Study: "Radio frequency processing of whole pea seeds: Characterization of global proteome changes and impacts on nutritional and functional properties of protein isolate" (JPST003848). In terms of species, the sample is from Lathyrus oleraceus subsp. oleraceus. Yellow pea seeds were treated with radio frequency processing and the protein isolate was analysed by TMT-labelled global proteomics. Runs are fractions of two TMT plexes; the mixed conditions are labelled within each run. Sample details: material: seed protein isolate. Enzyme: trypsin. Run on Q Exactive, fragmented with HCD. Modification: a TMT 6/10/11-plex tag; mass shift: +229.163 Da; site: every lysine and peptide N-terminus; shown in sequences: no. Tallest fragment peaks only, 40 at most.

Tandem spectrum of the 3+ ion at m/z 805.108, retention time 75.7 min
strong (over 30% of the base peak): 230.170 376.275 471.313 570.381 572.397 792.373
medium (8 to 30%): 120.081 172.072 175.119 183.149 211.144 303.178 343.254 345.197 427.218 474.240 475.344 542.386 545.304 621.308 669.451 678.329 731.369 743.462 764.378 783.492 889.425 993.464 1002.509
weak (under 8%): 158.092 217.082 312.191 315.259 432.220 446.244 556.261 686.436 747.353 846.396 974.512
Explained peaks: 792.373 (b5) | 572.397 (y3) | 376.275 (y1) | 230.170 (intact tag) | 183.149 (int. PI-CO) | 678.329 (b4) | 120.081 (F immonium) | 764.378 (a5) | 474.240 (b2) | 621.308 (b3) | 889.425 (b6) | 345.197 (b1) | 743.462 (y5) | 427.218 (int. PLTD) | 211.144 (int. PI) | 1002.509 (b7) | 475.344 (y2) | 172.072 (int. GN) | 556.261 (int. PLTDE) | 974.512 (a7) | 446.244 (a2) | 217.082 (int. TD) | 686.436 (y4) | 312.191 (int. PLT)
Shortlist:
  DEFGNPIPLTDELGNPVK (99%)
Calculated monoisotopic mass: 2412.2942 Da
Backbone bonds with an ion: 12 of 17
Measured neutral mass: 2412.302 Da